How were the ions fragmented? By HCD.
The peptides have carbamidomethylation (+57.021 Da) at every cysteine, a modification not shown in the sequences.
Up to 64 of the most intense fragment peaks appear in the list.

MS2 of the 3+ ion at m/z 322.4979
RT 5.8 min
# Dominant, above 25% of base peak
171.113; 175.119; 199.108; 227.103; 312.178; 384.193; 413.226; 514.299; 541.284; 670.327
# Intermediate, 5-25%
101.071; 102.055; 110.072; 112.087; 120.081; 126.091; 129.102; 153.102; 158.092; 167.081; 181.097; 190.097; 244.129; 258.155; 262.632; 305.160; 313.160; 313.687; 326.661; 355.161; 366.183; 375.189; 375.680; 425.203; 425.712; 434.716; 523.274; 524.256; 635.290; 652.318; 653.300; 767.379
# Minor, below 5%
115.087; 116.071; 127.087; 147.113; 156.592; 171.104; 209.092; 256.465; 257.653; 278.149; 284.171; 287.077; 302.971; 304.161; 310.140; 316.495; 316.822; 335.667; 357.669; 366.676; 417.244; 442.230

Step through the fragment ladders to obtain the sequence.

Precursor m/z 322.4979, charge 3+, neutral mass 964.472 Da.

The y ions, taken from the C-terminus, build up from water plus a proton (19.018):
y1 175.119: +156.101 = R
y2 312.178: +137.059 = H
y3 413.226: +101.048 = T
y4 541.284: +128.058 = Q
y5 670.327: +129.043 = E
y6 767.379: +97.052 = P
Last y ion to MH+: 198.10 = a gap that may be P + T (this step gives no order)

Take a proton (1.007) as the start and read the b series from the N-terminus:
b2 199.108: +198.101 = a gap that may be P + T (this step gives no order)
b4 425.203: +226.095 = a gap that may be E + P (this step gives no order)

The steps fix [198.101]PEQTHR, where a mass stands for residues that they leave open.

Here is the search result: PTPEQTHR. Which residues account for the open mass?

PT accounts for the 198.101 gap (calc. 198.100).
Whole peptide: calculated 964.473 Da, measured 964.472.

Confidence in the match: 0.99
Marked peaks: 101.07 Imm-Q; 102.06 Imm-E; 110.07 Imm-H; 112.09 Imm-R-NH3; 156.59 y2²⁺; 158.09 y1-NH3; 171.11 a2; 175.12 y1; 181.10 b2-H2O; 199.11 b2; 209.09 int(PE-H2O); 227.10 int(PE); 256.47 y6³⁺; 262.63 y4-NH3²⁺; 278.15 b3-H2O; 312.18 y2; 316.50 prec-H2O³⁺; 316.82 prec-NH3³⁺; 326.66 y5-H2O²⁺; 335.67 y5²⁺; 355.16 int(PEQ); 375.19 y6-H2O²⁺; 375.68 y6-NH3²⁺; 384.19 y6²⁺; 413.23 y3; 425.20 b4; 425.71 y7-H2O²⁺; 434.72 y7²⁺; 523.27 y4-H2O; 524.26 y4-NH3; 541.28 y4; 652.32 y5-H2O; 653.30 y5-NH3; 670.33 y5; 767.38 y6